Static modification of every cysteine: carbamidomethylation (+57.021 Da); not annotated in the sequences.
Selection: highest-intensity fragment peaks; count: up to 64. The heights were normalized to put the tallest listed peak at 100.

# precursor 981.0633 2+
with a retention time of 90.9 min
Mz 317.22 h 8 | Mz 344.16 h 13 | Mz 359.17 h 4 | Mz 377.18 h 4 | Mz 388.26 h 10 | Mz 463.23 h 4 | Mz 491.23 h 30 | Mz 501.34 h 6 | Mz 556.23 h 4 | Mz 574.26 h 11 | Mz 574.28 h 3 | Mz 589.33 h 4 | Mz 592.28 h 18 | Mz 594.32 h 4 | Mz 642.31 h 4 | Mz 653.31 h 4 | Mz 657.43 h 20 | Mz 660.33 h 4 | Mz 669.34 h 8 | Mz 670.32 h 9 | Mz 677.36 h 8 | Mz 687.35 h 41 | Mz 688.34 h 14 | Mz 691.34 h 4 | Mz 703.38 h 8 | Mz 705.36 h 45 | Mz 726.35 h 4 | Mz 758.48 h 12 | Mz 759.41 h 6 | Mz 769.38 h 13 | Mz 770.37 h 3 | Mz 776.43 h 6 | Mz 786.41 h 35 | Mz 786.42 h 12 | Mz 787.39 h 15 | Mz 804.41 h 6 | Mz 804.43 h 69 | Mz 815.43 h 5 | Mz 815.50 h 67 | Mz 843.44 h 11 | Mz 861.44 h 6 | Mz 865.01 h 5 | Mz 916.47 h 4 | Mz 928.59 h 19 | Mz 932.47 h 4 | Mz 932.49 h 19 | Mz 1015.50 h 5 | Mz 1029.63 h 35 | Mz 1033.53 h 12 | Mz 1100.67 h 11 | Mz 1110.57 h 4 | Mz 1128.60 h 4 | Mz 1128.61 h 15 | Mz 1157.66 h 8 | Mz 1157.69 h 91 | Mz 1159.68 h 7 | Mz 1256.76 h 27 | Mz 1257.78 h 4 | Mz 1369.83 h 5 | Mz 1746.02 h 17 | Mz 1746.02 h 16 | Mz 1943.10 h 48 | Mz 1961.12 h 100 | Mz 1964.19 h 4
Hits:
- TNQFTLVGATIGTGVLAVAK	almost certain, 99%
PTMs: none
Elemental formula: C88H149N23O27
Calculated mass: 1960.0993 Da
Error: +6.5 ppm
Share of listed intensity explained: 79%
Backbone bonds with an ion: 15 of 19
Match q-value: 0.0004
Source protein: Uncharacterized protein (A0A6M4B9K2)
Observed mass: 1960.112 Da
Termini: one end was not made by the enzyme
Explained peaks: y3 = 317.22 | b3 = 344.16 | int(QFT-H2O) = 359.17 | int(QFT) = 377.18 | y4 = 388.26 | b4 = 491.23 | y5 = 501.34 | b5-H2O = 574.26 | b5 = 592.28 | y7 = 657.43 | a6 = 677.36 | b6-H2O = 687.35 | b6-NH3 = 688.34 | b6 = 705.36 | y8 = 758.48 | a7 = 776.43 | b7-H2O = 786.41 | b7-NH3 = 787.39 | b7 = 804.43 | y9 = 815.50 | b8-H2O = 843.44 | b8 = 861.44 | y18-NH3++ = 865.01 | y10 = 928.59 | b9 = 932.49 | y11 = 1029.63 | b10 = 1033.53 | y12 = 1100.67 | b11-H2O = 1128.61 | y13 = 1157.69 | y14 = 1256.76 | y15 = 1369.83 | y18 = 1746.02 | parent = 1961.12

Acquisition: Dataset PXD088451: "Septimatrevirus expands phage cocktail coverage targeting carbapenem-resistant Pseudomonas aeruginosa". The protease used was trypsin. The mass spectrometer used for acquisition was timsTOF HT.